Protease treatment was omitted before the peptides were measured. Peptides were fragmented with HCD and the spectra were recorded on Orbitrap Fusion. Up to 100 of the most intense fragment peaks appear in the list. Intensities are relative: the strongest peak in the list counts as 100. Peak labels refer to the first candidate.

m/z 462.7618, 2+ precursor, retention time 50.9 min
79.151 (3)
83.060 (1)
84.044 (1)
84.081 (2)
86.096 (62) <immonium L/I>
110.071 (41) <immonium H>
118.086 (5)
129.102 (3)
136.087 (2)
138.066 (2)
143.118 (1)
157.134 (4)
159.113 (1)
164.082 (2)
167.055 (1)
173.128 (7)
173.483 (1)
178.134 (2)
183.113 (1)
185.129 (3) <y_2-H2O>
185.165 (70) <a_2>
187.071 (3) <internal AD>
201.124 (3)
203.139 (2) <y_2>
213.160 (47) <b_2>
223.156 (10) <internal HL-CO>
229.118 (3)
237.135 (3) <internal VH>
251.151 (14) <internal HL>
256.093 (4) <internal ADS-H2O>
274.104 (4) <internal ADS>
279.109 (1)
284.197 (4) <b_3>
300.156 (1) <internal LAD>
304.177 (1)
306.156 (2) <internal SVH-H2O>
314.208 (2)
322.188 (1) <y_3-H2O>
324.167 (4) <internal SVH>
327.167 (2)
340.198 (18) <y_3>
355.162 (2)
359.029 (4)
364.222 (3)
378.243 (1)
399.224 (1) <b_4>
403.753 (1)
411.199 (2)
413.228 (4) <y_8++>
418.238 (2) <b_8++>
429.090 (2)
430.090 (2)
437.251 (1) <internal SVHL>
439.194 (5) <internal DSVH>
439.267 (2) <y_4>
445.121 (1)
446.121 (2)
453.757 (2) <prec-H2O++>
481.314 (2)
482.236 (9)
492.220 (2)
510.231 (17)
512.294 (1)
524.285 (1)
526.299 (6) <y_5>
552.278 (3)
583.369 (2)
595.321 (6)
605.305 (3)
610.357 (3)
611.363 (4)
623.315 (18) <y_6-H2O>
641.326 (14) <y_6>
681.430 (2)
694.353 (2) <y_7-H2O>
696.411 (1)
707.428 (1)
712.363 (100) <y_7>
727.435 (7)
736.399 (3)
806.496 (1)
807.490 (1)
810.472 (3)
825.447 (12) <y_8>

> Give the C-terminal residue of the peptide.
Alanine, i.e. A.

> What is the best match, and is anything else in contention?
VLADSVHLA
Probability correct: 0.99

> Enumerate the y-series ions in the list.
y2, y3, y4, y5, y6, y7 and y8.

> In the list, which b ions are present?
b2, b3, b4 and b8.

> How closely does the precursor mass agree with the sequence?
By calculation the m/z is 462.7611, which means an error of +1.5 ppm.